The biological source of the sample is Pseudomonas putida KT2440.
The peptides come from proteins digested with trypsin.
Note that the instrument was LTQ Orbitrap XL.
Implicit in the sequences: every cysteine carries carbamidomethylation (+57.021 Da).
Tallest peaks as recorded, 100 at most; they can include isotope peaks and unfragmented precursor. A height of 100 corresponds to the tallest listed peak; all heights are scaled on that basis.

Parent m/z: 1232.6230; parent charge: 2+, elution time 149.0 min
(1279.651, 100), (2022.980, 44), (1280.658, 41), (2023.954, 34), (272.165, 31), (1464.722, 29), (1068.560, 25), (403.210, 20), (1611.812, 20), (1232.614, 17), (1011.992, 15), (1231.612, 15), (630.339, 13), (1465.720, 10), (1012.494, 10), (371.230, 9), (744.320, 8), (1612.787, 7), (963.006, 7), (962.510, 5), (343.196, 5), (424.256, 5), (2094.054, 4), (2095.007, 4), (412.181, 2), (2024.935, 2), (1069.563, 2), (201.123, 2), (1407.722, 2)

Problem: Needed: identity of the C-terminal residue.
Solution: Arginine (R).

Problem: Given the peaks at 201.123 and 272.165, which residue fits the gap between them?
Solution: Difference 71.042, in line with alanine (A) (residue mass 71.037).

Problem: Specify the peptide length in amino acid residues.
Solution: Its length is 23 residues.

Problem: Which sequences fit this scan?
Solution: TVAVAPENAFGQPNPQNVQVMPR
Probability: 0.99

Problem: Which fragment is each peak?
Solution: 201.123 (b2+) | 272.165 (b3+) | 371.230 (b4+) | 403.210 (y3+) | 412.181 (APEN internal) | 424.256 (b5-H2O+) | 630.339 (y5+) | 1011.992 (y18++) | 1012.494 (y18++ M+1) | 1068.560 (y9+) | 1069.563 (y9+ M+1) | 1279.651 (y11+) | 1280.658 (y11+ M+1) | 1407.722 (y12+) | 1464.722 (y13+) | 1465.720 (y13+ M+1) | 1611.812 (y14+) | 2022.980 (y18+) | 2094.054 (y19+)

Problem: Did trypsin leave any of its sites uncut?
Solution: None were missed.

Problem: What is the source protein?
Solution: Peptidyl-prolyl cis-trans isomerase (fkpB, Q88Q90), residues 62 to 84.

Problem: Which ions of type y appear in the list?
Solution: y3, y5, y9, y11, y12, y13, y14, y18 and y19.

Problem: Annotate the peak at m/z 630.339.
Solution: The peak at m/z 630.339 belongs to y5+, i.e. the last 5 residues (QVMPR), charge 1+.